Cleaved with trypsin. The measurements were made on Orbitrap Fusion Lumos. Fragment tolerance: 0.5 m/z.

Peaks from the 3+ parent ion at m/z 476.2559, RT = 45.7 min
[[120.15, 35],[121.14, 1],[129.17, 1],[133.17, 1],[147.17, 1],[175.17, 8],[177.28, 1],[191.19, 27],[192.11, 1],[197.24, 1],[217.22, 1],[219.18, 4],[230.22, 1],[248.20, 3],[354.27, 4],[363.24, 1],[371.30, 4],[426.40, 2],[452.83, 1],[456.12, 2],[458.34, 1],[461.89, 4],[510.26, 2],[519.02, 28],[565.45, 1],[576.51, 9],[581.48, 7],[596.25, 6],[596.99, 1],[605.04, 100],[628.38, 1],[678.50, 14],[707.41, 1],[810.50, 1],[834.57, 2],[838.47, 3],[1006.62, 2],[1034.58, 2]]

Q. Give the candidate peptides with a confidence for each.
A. AFGDNANRPIPVR
Estimated probability: 0.99
Lower-ranked matches: -

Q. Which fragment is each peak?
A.
y1 +R	175.17
y3 +PV	371.30
y5 +PI	581.48
y7++ +NR	426.40
y8++ +A	461.89
y9++ +N	519.02
y10++ +D	576.51
y11++ +G	605.04
y12++ +F	678.50
b2 +AF	219.18
y3-NH3	354.27
y7-NH3	834.57
a2	191.19
a3	248.20
imm. F	120.15